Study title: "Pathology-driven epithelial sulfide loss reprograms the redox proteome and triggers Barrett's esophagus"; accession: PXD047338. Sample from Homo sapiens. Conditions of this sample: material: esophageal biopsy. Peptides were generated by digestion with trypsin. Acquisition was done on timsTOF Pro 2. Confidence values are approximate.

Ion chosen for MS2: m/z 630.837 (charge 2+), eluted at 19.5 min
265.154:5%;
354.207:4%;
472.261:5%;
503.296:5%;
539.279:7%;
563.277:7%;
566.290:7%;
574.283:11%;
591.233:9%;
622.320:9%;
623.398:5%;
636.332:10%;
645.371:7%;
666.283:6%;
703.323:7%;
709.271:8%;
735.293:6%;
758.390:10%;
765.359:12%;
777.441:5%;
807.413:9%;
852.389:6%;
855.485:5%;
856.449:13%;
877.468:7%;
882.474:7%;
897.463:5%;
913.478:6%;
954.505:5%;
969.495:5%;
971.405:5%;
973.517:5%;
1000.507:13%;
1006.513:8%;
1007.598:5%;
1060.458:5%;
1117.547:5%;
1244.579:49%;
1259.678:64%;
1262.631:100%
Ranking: {"LFSGPNAANNKK": "90%"}
Elemental formula: C55H89N17O17
Explained intensity: 14%
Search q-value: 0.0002
From protein: Spermatid perinuclear RNA-binding protein (STRBP, Q96SI9)
Protein positions: 574-585
Measured neutral mass: 1259.659 Da
Residues whose order the peaks leave open: L1-F2, P5-N6, N9-K12
Fragment ions: 1000.507 -> y10; 856.449 -> y8; 758.390 -> b8; 622.320 -> p-NH3++; 645.371 -> y6; 913.478 -> y9; 503.296 -> y4